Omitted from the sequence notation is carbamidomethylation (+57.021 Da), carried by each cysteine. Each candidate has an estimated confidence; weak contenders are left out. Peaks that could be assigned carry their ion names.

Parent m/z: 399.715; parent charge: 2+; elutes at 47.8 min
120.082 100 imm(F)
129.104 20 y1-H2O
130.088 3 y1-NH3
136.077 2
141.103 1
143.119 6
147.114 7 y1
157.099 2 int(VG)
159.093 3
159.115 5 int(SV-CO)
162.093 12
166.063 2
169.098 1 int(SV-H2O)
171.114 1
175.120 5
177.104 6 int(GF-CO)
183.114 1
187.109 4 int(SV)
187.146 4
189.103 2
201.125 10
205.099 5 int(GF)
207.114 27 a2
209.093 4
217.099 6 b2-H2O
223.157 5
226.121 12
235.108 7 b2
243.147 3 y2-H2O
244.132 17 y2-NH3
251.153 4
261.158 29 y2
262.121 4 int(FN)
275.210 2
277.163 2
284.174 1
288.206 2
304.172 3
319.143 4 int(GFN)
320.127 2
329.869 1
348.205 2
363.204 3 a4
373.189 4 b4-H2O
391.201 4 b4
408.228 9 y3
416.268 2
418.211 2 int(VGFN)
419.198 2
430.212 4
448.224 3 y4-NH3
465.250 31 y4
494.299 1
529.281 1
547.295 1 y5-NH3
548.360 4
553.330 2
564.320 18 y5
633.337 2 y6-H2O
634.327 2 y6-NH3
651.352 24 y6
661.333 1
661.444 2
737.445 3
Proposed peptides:
- FSVGFNK, secure, 99%
Formula: C38H55N9O10; Calculated monoisotopic mass: 797.4072 Da; Share of listed intensity explained: 76%; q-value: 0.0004; Precursor neutral mass: 797.415 Da; Order not shown by the fragments: none

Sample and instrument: The protease used was trypsin. Instrument used: Orbitrap Fusion Lumos. Fragmentation used: HCD.